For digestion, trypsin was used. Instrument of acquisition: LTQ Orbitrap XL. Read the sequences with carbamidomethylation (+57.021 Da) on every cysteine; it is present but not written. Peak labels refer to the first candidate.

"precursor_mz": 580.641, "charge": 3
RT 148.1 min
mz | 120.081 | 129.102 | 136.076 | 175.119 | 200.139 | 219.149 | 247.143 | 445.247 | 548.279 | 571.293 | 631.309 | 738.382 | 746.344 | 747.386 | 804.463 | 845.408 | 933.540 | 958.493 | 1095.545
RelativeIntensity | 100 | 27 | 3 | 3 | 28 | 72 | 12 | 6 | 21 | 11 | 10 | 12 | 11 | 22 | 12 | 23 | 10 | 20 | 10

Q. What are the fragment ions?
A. y1 = 175.119, y4 = 445.247, y6 = 631.309, y7 = 746.344, y8 = 845.408, y9 = 958.493, y10 = 1095.545, y10(2+) = 548.279, y14(2+) = 747.386, b2 = 247.143, y14-H2O(2+) = 738.382, a2 = 219.149, imm F = 120.081

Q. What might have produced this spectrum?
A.
- FVELGVHLVDADQAAR (firm)